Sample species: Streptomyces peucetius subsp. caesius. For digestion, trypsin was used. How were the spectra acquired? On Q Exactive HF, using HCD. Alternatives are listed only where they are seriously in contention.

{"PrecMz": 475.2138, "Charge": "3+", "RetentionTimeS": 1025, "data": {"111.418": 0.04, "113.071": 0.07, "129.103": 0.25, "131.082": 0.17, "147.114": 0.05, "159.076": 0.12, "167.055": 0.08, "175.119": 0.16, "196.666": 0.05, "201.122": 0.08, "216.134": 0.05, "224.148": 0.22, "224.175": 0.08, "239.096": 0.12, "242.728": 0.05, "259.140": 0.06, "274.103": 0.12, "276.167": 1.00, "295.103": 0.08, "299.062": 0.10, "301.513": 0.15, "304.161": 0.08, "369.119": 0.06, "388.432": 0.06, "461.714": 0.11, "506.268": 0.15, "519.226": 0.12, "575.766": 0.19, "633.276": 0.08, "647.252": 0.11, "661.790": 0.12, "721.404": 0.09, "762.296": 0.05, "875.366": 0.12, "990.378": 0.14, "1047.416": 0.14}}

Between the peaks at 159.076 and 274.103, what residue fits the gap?
The step is 115.027; aspartate (D) has residue mass 115.027 and matches it.

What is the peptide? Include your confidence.
TGDLDTC[Carbamidomethyl]RNDTR, 0.99

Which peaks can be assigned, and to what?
[(131.082, "a2"), (159.076, "b2"), (175.119, "y1"), (259.140, "y2-17"), (274.103, "b3"), (276.167, "y2"), (461.714, "y7(2+)"), (519.226, "y8(2+)"), (575.766, "y9(2+)"), (633.276, "y10(2+)"), (661.790, "y11(2+)")]

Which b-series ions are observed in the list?
b2 and b3.

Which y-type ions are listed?
y1, y2, y7, y8, y9, y10 and y11.

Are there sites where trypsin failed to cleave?
1 (after R8).

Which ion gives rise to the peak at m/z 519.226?
It is y8(2+) at m/z 519.226: the last 8 residues (DTCRNDTR), charge 2+.